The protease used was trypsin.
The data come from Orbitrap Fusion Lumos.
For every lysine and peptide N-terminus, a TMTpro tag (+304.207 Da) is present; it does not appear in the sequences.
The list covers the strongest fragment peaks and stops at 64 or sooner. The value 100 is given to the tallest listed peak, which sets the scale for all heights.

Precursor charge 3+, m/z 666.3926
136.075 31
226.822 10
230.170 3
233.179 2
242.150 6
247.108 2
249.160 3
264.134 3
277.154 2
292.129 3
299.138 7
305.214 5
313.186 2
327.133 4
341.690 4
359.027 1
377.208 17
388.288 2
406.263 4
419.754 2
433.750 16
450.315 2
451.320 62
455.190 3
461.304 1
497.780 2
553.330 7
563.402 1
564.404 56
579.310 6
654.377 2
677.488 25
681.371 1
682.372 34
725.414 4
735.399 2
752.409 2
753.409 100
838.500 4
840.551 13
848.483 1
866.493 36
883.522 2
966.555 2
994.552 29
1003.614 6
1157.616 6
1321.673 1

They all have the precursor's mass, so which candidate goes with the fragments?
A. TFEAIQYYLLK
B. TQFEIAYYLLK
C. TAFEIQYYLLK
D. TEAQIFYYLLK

Chosen: A (TFEAIQYYLLK). A count of matched b and y ions gives 12 for A, 8 for B, 10 for C and 8 for D.

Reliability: 99%
Fragment matches: y1 +K (451.32), y2 +L (564.40), y3 +L (677.49), y4 +Y (840.55), y5 +Y (1003.61), b1 +T (406.26), b2 +F (553.33), b3 +E (682.37), b4 +A (753.41), b5 +I (866.49), b6 +Q (994.55), b7 +Y (1157.62), b4-18 (735.40), b5-18 (848.48), a3 (654.38), a4 (725.41), a5 (838.50), a6 (966.56), int IQ (242.15), int YL-28 (249.16), int QY-28 (264.13), int YL (277.15), int QY (292.13), int YY-28 (299.14), int AIQ (313.19), int YY (327.13), int QYY (455.19), Y immonium (136.08), intact tag (305.21)